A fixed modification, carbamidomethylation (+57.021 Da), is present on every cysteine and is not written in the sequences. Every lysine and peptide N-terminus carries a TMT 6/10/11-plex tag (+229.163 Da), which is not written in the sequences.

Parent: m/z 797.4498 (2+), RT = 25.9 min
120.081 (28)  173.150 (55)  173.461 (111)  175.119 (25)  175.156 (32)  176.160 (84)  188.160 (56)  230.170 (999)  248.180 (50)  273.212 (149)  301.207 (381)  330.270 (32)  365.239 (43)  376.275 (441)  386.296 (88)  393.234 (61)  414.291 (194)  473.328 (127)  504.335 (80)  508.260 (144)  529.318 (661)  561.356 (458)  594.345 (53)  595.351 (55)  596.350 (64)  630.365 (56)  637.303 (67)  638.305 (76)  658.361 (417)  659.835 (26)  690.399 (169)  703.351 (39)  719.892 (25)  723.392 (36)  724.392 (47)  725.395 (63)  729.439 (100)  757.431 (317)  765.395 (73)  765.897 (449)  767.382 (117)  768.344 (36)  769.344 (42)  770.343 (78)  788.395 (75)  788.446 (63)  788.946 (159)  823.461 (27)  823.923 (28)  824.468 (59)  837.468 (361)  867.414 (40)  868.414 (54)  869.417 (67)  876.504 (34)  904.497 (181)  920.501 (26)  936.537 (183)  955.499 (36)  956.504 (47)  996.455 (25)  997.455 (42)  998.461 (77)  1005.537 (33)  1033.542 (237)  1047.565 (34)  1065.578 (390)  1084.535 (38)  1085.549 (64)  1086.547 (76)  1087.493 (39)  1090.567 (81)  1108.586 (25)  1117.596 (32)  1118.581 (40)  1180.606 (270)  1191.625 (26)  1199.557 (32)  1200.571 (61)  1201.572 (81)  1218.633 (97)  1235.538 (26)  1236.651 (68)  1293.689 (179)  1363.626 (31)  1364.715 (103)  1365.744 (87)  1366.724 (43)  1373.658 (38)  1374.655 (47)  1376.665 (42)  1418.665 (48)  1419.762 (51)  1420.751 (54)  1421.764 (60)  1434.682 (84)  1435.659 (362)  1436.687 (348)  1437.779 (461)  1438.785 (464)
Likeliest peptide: AIDEVFEGQK, probability 99%
Mods: only the fixed ones
Molecular formula: C66[13C]8H118N14[15N]2O22
Error: +2.2 ppm
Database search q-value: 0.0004
Protein match: Ciliary microtubule inner protein 4 (CIMIP4, O43247)
Protein positions: 167-176
Stretches of unproven order: none
Peaks accounted for: 230.170 [cleaved tag]; 529.318 [b3]; 561.356 [y3]; 376.275 [y1]; 658.361 [b4]; 1065.578 [y7]; 301.207 [b1]; 837.468 [y5]; 757.431 [b5]; 1180.606 [y8]; 1033.542 [b7]; 414.291 [b2]; 936.537 [y6]; 904.497 [b6]; 1293.689 [y9]; 690.399 [y4]; 273.212 [a1]; 729.439 [a5]; 386.296 [a2]; 1090.567 [b8]; 504.335 [y2]; 788.446 [prec-H2O++]; 630.365 [a4]; 1047.565 [y7-H2O]; 876.504 [a6]; 120.081 [immonium F]

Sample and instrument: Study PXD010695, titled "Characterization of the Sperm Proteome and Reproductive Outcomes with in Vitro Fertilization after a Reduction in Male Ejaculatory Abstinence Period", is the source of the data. Origin (species): Homo sapiens. Sample details: material: sperm from semen; clinical group: normal. The protein sample was treated with trypsin for digestion. Acquisition: HCD on Orbitrap Fusion.